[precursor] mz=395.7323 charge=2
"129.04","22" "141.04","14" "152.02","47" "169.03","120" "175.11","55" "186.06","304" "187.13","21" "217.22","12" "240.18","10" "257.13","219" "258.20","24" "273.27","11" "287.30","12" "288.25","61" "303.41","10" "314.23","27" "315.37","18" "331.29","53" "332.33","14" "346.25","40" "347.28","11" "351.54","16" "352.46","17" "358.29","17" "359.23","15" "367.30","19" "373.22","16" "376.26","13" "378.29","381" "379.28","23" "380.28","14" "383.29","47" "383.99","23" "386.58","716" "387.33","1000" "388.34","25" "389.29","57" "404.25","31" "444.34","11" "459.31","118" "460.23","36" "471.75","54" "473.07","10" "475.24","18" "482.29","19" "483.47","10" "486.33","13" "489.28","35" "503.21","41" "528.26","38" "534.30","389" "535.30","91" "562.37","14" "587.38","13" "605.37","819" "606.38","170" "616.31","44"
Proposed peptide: GQAFVIR
Posterior probability: 99%
Alternatives: nothing close
Modifications: none; Error: +0.4 ppm; Matched intensity: 56%; Bonds covered: 5 of 6; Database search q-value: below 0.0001; Residues whose order the peaks leave open: G1-Q2
Matched peaks:
605.37: y5
386.58: precursor-H2O++
534.30: y4
186.06: b2
257.13: b3
606.38: y5 isotope
169.03: b2-NH3
535.30: y4 isotope
288.25: y2
175.11: y1
616.31: b6
503.21: b5
404.25: b4

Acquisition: Material from Magallana gigas was analysed. Experimental condition: material: gill mitochondria; extract: phosphoprotein-enriched mitochondrial proteins. Digest: trypsin. Fragment tolerance: 0.5 m/z.